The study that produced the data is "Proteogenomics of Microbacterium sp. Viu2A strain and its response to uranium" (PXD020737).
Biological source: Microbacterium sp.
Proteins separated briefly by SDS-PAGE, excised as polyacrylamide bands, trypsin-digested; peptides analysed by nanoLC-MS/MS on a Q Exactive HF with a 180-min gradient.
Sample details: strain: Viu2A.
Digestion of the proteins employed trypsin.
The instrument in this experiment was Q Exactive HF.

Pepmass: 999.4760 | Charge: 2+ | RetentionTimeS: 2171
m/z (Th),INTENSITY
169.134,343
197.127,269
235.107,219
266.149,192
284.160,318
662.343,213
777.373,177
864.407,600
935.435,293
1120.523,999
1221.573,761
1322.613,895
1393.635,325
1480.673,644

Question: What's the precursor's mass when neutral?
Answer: Computed: 1996.937 Da. Method: (m/z − 1.00728) × 2.

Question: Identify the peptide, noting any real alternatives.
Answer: YASPVSATTGQASDTQTNAK
Estimated probability: 99%
Could also be: -

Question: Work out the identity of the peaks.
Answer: y11 = 1120.523; y13 = 1322.613; b13 = 1221.573; y15 = 1480.673; y8 = 864.407; internal-PV-CO = 169.134; y14 = 1393.635; internal-SPV = 284.160; b10 = 935.435; internal-PV = 197.127; b2 = 235.107; y6 = 662.343; internal-SPV-H2O = 266.149; b8 = 777.373